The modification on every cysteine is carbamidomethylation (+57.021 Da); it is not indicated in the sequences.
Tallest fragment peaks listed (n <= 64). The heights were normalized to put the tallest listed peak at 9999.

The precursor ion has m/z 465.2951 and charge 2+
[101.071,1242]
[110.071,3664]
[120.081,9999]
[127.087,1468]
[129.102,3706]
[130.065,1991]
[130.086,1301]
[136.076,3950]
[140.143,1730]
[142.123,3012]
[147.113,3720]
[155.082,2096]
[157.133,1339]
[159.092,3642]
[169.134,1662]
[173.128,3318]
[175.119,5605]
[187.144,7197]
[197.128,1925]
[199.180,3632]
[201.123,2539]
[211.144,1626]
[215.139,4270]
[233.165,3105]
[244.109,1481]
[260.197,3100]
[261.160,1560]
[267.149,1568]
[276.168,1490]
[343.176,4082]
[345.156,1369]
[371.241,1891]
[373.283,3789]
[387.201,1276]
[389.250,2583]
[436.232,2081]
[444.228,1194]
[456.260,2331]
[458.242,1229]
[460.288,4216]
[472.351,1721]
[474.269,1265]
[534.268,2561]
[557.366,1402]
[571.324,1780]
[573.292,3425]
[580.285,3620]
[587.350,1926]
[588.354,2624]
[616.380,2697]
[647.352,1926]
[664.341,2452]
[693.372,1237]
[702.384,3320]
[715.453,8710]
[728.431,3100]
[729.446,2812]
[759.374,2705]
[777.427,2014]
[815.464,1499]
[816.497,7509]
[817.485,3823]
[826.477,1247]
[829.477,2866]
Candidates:
- LTGWVLLK	0.99
Calculated monoisotopic mass: 928.5746 Da
Explained intensity: 34%
Bond coverage: 6 of 7
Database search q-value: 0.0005
Residues the ladder does not order: G3-W4
Ions assigned:
[101.071,1242] <none>
[110.071,3664] <none>
[120.081,9999] <none>
[127.087,1468] <none>
[129.102,3706] <y1-H2O>
[130.065,1991] <none>
[130.086,1301] <y1-NH3>
[136.076,3950] <none>
[140.143,1730] <none>
[142.123,3012] <none>
[147.113,3720] <y1>
[155.082,2096] <none>
[157.133,1339] <none>
[159.092,3642] <immonium W>
[169.134,1662] <none>
[173.128,3318] <none>
[175.119,5605] <none>
[187.144,7197] <a2>
[197.128,1925] <b2-H2O>
[199.180,3632] <none>
[201.123,2539] <none>
[211.144,1626] <none>
[215.139,4270] <b2>
[233.165,3105] <none>
[244.109,1481] <none>
[260.197,3100] <y2>
[261.160,1560] <none>
[267.149,1568] <none>
[276.168,1490] <none>
[343.176,4082] <int(GWV)>
[345.156,1369] <int(TGW)>
[371.241,1891] <none>
[373.283,3789] <y3>
[387.201,1276] <none>
[389.250,2583] <none>
[436.232,2081] <none>
[444.228,1194] <int(TGWV)>
[456.260,2331] <int(GWVL)>
[458.242,1229] <b4>
[460.288,4216] <none>
[472.351,1721] <y4>
[474.269,1265] <none>
[534.268,2561] <none>
[557.366,1402] <none>
[571.324,1780] <none>
[573.292,3425] <none>
[580.285,3620] <none>
[587.350,1926] <none>
[588.354,2624] <none>
[616.380,2697] <none>
[647.352,1926] <none>
[664.341,2452] <none>
[693.372,1237] <none>
[702.384,3320] <none>
[715.453,8710] <y6>
[728.431,3100] <none>
[729.446,2812] <none>
[759.374,2705] <none>
[777.427,2014] <none>
[815.464,1499] <none>
[816.497,7509] <y7>
[817.485,3823] <none>
[826.477,1247] <none>
[829.477,2866] <none>

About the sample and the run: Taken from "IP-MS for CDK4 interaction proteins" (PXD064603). The sample was taken from Homo sapiens. Recorded for this sample: strain: HEK-293T; material: cells; genotype: Flag-CDK4 overexpression; treatment: anti-Flag immunoprecipitation; time: 48 h after transfection; extract: Flag M2-agarose pull-down, SDS-PAGE. Digested with trypsin. The spectra come from Orbitrap Fusion Lumos, and fragmentation was by HCD.